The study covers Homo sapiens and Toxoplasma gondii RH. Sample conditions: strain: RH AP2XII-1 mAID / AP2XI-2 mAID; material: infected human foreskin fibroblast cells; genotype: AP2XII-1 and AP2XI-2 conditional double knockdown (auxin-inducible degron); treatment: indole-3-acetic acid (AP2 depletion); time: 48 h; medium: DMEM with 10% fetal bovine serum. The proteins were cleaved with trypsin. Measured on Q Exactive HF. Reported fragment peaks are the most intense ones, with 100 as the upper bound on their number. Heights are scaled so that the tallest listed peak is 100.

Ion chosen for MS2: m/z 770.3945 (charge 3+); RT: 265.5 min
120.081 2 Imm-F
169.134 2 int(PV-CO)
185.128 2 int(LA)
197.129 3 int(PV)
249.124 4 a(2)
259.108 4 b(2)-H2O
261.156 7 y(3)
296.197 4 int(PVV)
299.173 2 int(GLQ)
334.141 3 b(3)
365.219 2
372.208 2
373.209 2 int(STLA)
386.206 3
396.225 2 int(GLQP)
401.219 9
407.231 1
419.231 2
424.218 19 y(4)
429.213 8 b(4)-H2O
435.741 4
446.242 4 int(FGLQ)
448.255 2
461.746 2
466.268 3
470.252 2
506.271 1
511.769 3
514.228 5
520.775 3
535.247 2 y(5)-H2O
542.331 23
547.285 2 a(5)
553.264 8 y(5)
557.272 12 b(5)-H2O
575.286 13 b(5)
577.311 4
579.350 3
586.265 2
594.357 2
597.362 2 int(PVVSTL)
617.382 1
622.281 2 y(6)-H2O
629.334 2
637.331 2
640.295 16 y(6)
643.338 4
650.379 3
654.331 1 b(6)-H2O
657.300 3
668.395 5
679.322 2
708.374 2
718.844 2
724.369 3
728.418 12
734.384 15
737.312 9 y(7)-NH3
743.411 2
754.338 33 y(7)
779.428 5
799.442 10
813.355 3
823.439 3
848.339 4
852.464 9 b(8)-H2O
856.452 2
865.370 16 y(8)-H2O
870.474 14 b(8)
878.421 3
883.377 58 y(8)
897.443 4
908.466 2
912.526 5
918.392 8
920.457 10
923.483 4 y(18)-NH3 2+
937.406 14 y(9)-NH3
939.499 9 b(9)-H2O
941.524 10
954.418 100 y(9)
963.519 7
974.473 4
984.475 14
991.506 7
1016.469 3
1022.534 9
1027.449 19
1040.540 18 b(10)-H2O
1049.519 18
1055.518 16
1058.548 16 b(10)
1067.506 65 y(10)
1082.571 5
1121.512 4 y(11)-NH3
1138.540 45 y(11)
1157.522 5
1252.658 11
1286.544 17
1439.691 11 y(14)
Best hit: EFGLQPVVSTLALAENSEYGGK
Assignment confidence: high
Lower-ranked matches: none close
Elemental formula: C103H161N25O35
Error: +1.3 ppm
Matched intensity: 62%
Backbone bonds with an ion: 13 of 21
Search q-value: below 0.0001
Protein match: phenylalanine--tRNA ligase (BN1205_062610, B9PWD9)
Location: 20-41
Organism: Toxoplasma gondii
Observed mass: 2308.162 Da
Residues whose order the peaks leave open: E1-G3, L4-Q5, P6-V8, S9-T10, G20-K22